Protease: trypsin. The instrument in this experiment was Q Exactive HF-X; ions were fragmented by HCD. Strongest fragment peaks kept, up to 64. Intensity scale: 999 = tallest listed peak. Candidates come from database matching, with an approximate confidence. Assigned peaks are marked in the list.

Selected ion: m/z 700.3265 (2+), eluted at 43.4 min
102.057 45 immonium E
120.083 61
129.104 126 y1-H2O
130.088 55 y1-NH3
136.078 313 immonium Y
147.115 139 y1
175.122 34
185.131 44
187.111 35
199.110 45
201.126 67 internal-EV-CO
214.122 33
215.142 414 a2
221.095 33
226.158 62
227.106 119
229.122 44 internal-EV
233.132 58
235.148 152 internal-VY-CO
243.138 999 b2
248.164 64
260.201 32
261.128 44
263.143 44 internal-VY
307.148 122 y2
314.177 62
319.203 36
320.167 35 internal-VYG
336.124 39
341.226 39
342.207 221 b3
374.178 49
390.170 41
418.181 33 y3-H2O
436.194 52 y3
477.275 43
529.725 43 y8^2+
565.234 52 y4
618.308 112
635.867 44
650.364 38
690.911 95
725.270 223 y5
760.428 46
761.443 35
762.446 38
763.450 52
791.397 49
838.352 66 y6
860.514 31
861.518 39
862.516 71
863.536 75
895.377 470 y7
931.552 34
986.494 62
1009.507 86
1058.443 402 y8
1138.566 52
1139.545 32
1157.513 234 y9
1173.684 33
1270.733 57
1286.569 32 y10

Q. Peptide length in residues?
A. 11 amino acid residues.

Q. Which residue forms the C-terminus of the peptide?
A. Lysine, written K.

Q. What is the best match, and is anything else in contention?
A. LEVYGIC(cam)EEC(cam)K
Confidence in the match: 0.99
Probably co-isolated: YGDTVVLTASVGSK (2+), giving b2 221.095, b3 336.124, y5 477.275, y8 762.446, y9 861.518